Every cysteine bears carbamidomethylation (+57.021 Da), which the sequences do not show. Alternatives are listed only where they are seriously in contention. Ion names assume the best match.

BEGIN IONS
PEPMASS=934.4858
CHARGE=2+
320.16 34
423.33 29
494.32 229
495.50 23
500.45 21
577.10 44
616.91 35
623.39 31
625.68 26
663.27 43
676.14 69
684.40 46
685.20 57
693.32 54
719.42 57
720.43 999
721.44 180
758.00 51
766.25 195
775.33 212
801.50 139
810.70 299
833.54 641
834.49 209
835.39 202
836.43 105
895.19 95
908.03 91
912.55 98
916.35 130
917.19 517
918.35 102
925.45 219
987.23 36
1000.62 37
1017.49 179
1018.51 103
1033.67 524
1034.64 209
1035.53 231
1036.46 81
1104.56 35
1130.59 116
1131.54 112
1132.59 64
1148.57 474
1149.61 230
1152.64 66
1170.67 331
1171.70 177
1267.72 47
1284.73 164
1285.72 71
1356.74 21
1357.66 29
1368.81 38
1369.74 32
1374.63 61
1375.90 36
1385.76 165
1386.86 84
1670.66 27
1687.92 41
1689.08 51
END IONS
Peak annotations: 423.33 = y3 +LER[Label:13C(6)], 494.32 = y4 +A, 623.39 = y5 +E, 720.43 = y6 +P, 833.54 = y7 +L, 1033.67 = y9 +TV, 1170.67 = y10 +H, 1284.73 = y11 +N, 1385.76 = y12 +T, 693.32 = y12^2+, 775.33 = y13^2+ +Y, 810.70 = y14^2+ +A, 320.16 = b3 +TFA, 835.39 = b7, 1035.53 = b9 +TV, 1148.57 = b10 +L, 1374.63 = b12 +PE, 1687.92 = b15 +ALE, 1152.64 = y10-18, 1267.72 = y11-17, 1368.81 = y12-17, 684.40 = y12-18^2+, 801.50 = y14-18^2+, 1017.49 = b9-18, 1130.59 = b10-18, 1356.74 = b12-18, 1357.66 = b12-17, 925.45 = prec-18^2+, 495.50 = y4 iso1, 721.44 = y6 iso1, 834.49 = y7 iso1, 836.43 = b7 iso1, 1034.64 = y9 iso1, 1036.46 = b9 iso1, 1149.61 = b10 iso1, 1171.70 = y10 iso1, 1285.72 = y11 iso1, 1369.74 = y12-17 iso1, 1386.86 = y12 iso1, 1689.08 = b15 iso1
ID: TFAYTNHTVLPEALER[Label:13C(6)]
ID confidence: 99%
PTMs: a heavy SILAC label on R16
Monoisotopic mass: 1866.9571 Da
Backbone bonds with an ion: 12 of 15
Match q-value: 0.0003
Taxon: Homo sapiens
Observed mass: 1866.957 Da
Order not shown by the fragments: T1-F2, T8-V9, L14-E15

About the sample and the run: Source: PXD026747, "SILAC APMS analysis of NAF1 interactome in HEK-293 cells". Organism: Homo sapiens. Experimental condition: strain: Flp-In T-REx 293; material: cells; time: 3 h induction. Proteolysis: trypsin. Measurements were performed with LTQ Orbitrap Elite as the instrument. Fragment tolerance: 0.5 m/z.